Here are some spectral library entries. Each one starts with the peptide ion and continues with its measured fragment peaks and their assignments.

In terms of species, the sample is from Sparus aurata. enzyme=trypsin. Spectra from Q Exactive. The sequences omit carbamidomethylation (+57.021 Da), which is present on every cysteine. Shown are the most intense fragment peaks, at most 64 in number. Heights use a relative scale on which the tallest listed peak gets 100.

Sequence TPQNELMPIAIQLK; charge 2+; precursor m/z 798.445
110.0710 53
120.0803 100
129.0649 16
129.1016 57 y1-H2O
130.0642 18
130.0856 25 y1-NH3
133.0598 12
136.0750 53
141.1011 16
147.1120 45 y1
154.0487 19
157.1323 13
159.0905 23
169.1323 15
171.1118 38 a2
173.1275 38
175.1180 32
183.1117 14
183.1483 29
185.1636 18
197.1270 14
199.1063 16 b2
201.1222 34
211.1427 23
213.0857 13
213.1584 12
215.1376 13
226.1171 26
230.0757 34
230.1118 13
233.1639 13
235.0732 51
242.1484 15
244.0914 14
258.1436 14
260.1954 20 y2
268.1642 13
282.1797 22 internal-PIA
282.8934 14
306.1097 82
357.2477 12
371.2267 15 y3-NH3
377.1822 33
388.2535 20 y3
405.1777 38
441.2064 16 b4
442.0182 13
469.2033 17 internal-PQNE
501.3366 22 y4
523.3222 17 internal-PIAIQ
570.2491 15 b5
572.3737 17 y5
761.4186 12
782.5085 90 y7
864.9821 31
913.5479 36 y8
956.4764 15
1026.6333 18 y9
1027.5259 25
1036.4694 12
1090.6057 100
1155.6754 14 y10
1189.6759 22
1269.7211 15 y11
Est. probability: 99%

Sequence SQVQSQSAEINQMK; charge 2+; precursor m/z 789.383
117.1017 3
129.0649 2
129.1016 5 y1-H2O
130.0855 3 y1-NH3
147.1119 6 y1
164.0331 2
171.0754 2
175.1177 1
181.0596 11
188.1017 3 a2
198.0861 5 b2-H2O
199.0699 8 b2-NH3
200.1382 3 internal-QV-CO
211.1060 4
216.0965 100 b2
228.1328 13 internal-QV
243.1065 3 internal-NQ
270.1433 2
278.1511 5 y2
282.8907 1
288.1174 3 internal-SAE
297.1541 3 b3-H2O
298.1382 3 b3-NH3
309.1182 2
315.1641 23 b3
326.1437 2 internal-QSQ-H2O
327.1279 3
332.1906 4
339.1641 2
344.1554 2 internal-QSQ
356.1904 3 internal-QVQ
384.1862 2
388.1995 3 y3-H2O
389.1831 4 y3-NH3
396.1487 2
406.2088 5 y3
426.1954 3 b4-NH3
443.2213 5 b4
467.1865 2
485.1970 2
503.2291 4 y4-NH3
512.2435 2 b5-H2O
520.2514 18 y4
530.2554 3 b5
614.7887 2
623.2943 4 y11-H2O++
633.3347 12 y5
643.3024 2
762.3760 9 y6
821.4232 2
833.4124 13 y7
858.3918 2
920.4440 25 y8
1031.4778 6 y9-NH3
1048.5021 8 y9
1117.5258 3 y10-H2O
1118.5117 3 y10-NH3
1135.5334 35 y10
1229.5449 3
1245.5833 2 y11-H2O
1246.5680 13 y11-NH3
1263.5917 11 y11
1345.6467 2
1362.6582 8 y12
Est. probability: 99%

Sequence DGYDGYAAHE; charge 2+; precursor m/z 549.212
84.0445 5 E-H2O immonium
84.0809 6
85.0397 2
86.0965 28
88.0393 7 a1
101.0707 3
102.0547 8 E immonium
104.0526 3
110.0709 20 H immonium
114.0545 2
120.0803 5
127.0495 3
127.0857 2
129.1015 7
130.0856 3
136.0749 100 Y immonium
138.0653 2
143.1171 2
145.0598 5 a2
147.1118 6
173.0547 5 b2
175.1178 9
183.1116 3
187.1065 13
187.1429 2
193.0959 5 internal-GY-CO
201.1220 5
207.1116 2
209.1017 4 internal-AH
209.1383 2
215.1014 3
215.1376 2
221.0908 3 internal-GY
229.1167 6
233.0907 2
246.1546 2
251.1010 3 internal-YD-CO
267.1068 3 y2-H2O
276.1327 2
279.0957 5 internal-YD
280.1384 2 internal-AAH
285.1174 29 y2
290.1116 6
292.1274 2 internal-GYA
318.1060 2 b3-H2O
336.1164 6 b3
341.2157 4
356.1539 9 y3
427.1906 8 y4
437.2476 2
472.2522 5
473.2525 5
500.2220 2
572.2757 6
590.2532 3 y5
615.2473 3
647.2734 12 y6
667.3363 4
738.3732 3
744.2902 2 y7-H2O
762.2997 13 y7
867.4146 3
881.3809 3
982.4406 2
Est. probability: 99%